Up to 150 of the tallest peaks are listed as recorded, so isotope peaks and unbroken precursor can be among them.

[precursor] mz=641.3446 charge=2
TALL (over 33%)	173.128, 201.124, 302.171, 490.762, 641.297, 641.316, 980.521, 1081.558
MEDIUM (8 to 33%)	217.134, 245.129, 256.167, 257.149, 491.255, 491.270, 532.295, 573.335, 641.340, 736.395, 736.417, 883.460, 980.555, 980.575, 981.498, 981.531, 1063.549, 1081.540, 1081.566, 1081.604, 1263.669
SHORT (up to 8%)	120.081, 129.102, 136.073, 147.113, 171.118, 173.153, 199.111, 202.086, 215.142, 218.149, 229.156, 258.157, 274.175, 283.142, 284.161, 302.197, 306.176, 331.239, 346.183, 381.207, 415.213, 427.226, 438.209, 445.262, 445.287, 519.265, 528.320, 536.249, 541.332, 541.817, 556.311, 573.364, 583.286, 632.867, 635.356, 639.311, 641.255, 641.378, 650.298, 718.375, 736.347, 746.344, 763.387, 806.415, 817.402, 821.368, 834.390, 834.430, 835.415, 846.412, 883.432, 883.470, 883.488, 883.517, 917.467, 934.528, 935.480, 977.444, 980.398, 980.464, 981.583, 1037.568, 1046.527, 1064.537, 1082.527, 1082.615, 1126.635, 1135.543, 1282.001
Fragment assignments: 147.113 = y1 +K, 218.149 = y2 +A, 331.239 = y3 +L, 573.335 = y5 +QN, 736.395 = y6 +Y, 883.470 = y7 +F, 980.521 = y8 +P, 490.762 = y8^2+, 1081.566 = y9 +T, 201.124 = b2 +SL, 302.171 = b3 +T, 1064.537 = b9, 129.102 = y1-18, 556.311 = y5-17, 1063.549 = y9-18, 284.161 = b3-18, 381.207 = b4-18, 1046.527 = b9-18, 173.128 = a2, 274.175 = a3, 217.134 = internal PF-28, 245.129 = internal PF, 536.249 = internal PFYQ, 650.298 = internal PFYQN, 120.081 = immonium F, 136.073 = immonium Y
Best match: SLTPFYQNLAK - confident, 99%
Modified residues: none
Stretches of unproven order: S1-L2, Q7-N8

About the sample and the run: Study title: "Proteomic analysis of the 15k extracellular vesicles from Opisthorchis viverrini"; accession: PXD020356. Taxon: Opisthorchis viverrini. Experimental condition: material: extracellular vesicles pelleting at 15,000 g (microvesicles); extract: EV cargo (luminal) proteins. Protease: trypsin. Spectra from TripleTOF 6600.